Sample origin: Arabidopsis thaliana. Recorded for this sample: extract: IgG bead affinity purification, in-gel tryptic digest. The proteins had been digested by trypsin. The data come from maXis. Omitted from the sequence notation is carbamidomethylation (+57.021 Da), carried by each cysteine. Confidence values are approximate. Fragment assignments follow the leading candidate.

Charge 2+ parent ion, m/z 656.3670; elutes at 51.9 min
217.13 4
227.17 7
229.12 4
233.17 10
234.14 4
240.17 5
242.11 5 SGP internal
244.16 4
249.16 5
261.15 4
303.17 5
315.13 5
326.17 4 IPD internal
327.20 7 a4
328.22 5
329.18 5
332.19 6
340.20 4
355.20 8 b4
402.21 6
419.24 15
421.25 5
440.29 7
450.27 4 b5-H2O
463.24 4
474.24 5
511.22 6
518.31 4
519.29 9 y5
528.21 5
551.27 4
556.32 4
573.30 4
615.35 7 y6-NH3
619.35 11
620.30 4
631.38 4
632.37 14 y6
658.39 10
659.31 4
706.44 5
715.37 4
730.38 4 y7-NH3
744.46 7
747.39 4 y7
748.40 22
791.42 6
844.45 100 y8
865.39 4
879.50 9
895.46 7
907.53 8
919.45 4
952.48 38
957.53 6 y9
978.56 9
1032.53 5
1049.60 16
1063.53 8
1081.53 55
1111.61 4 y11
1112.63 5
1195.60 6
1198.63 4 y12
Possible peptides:
#1 ISGPIPDLSGLSR: high
Intensity explained: 31%; Backbone bonds with an ion: 7 of 12